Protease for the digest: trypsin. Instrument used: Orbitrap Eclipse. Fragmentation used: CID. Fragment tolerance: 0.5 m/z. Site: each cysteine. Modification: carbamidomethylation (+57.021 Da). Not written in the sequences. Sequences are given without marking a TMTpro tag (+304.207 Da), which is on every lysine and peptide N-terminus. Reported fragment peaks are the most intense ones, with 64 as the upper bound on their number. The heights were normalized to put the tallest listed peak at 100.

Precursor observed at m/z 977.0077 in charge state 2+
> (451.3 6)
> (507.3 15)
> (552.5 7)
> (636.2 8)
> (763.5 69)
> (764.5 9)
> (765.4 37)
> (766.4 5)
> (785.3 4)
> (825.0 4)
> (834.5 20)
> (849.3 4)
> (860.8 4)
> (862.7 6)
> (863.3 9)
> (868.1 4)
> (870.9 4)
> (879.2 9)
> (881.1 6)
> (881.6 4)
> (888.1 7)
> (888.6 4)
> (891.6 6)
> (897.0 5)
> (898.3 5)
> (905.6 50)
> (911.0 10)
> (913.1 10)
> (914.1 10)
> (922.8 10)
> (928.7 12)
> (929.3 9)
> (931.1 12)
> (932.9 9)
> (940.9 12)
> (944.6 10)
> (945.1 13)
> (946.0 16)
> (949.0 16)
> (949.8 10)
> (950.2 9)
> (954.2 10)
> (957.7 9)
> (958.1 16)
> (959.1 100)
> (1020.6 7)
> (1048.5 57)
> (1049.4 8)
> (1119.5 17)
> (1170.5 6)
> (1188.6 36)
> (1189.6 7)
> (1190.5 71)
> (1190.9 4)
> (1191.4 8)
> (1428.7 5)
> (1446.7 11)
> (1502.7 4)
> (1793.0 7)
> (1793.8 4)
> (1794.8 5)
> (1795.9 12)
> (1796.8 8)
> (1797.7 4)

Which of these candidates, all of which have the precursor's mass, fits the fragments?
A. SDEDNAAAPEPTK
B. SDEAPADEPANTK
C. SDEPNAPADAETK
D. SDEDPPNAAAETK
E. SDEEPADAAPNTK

E: SDEEPADAAPNTK. How many b and y ions does each candidate match? 6 for A, 8 for B, 6 for C, 7 for D and 16 for E.

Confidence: near certain
Peak assignments:
451.3  y1
552.5  y2
763.5  y4
834.5  y5
905.6  y6
1020.6  y7
1188.6  y9
1446.7  y11
507.3  b2
636.2  b3
765.4  b4
1048.5  b7
1119.5  b8
1190.5  b9
1502.7  b12
888.6  y6-NH3
1170.5  y9-H2O
1428.7  y11-H2O
764.5  y4 iso1
766.4  b4 iso1
1049.4  b7 iso1
1189.6  y9 iso1